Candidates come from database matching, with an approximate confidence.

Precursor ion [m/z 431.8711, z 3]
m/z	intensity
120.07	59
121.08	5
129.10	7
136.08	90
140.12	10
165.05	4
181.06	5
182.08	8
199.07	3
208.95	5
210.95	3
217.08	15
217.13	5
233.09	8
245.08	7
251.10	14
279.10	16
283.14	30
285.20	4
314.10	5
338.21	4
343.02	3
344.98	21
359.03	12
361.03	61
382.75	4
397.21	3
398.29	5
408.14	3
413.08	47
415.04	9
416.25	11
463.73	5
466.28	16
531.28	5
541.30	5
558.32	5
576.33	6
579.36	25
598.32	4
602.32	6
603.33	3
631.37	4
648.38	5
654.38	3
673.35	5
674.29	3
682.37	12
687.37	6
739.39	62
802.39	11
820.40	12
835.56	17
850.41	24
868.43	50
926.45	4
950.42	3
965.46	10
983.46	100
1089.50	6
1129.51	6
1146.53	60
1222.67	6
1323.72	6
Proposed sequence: GFYDECLRKY 99%
PTMs: none
Molecular formula: C59H84N14O17S
Calculated mass: 1292.5860 Da
Mass error: +4.3 ppm
Share of listed intensity explained: 17%
Bond coverage: 6 of 9
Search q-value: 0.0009
Ion assignments:
120.07	59	unassigned
121.08	5	unassigned
129.10	7	unassigned
136.08	90	immonium Y
140.12	10	unassigned
165.05	4	unassigned
181.06	5	unassigned
182.08	8	y1
199.07	3	unassigned
208.95	5	unassigned
210.95	3	unassigned
217.08	15	unassigned
217.13	5	unassigned
233.09	8	unassigned
245.08	7	unassigned
251.10	14	unassigned
279.10	16	unassigned
283.14	30	unassigned
285.20	4	unassigned
314.10	5	unassigned
338.21	4	unassigned
343.02	3	unassigned
344.98	21	unassigned
359.03	12	unassigned
361.03	61	unassigned
382.75	4	unassigned
397.21	3	y6-18^2
398.29	5	unassigned
408.14	3	unassigned
413.08	47	unassigned
415.04	9	unassigned
416.25	11	unassigned
463.73	5	y7^2
466.28	16	y3
531.28	5	unassigned
541.30	5	unassigned
558.32	5	unassigned
576.33	6	unassigned
579.36	25	y4
598.32	4	unassigned
602.32	6	unassigned
603.33	3	unassigned
631.37	4	unassigned
648.38	5	unassigned
654.38	3	unassigned
673.35	5	unassigned
674.29	3	unassigned
682.37	12	y5
687.37	6	unassigned
739.39	62	unassigned
802.39	11	unassigned
820.40	12	unassigned
835.56	17	unassigned
850.41	24	unassigned
868.43	50	unassigned
926.45	4	y7
950.42	3	unassigned
965.46	10	unassigned
983.46	100	unassigned
1089.50	6	y8
1129.51	6	unassigned
1146.53	60	unassigned
1222.67	6	unassigned
1323.72	6	unassigned

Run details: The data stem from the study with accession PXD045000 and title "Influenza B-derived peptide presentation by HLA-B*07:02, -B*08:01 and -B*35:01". The sample was sourced from Homo sapiens. Experimental condition: strain: C1R.B*35:01; material: B-lymphoblastoid cells; genotype: transfected with HLA-B*35:01; treatment: uninfected; extract: HLA class I peptides immunopurified with W6/32 antibody; fraction: pool 7. Digestion: none; peptides measured without protease treatment. These spectra were measured on Q Exactive.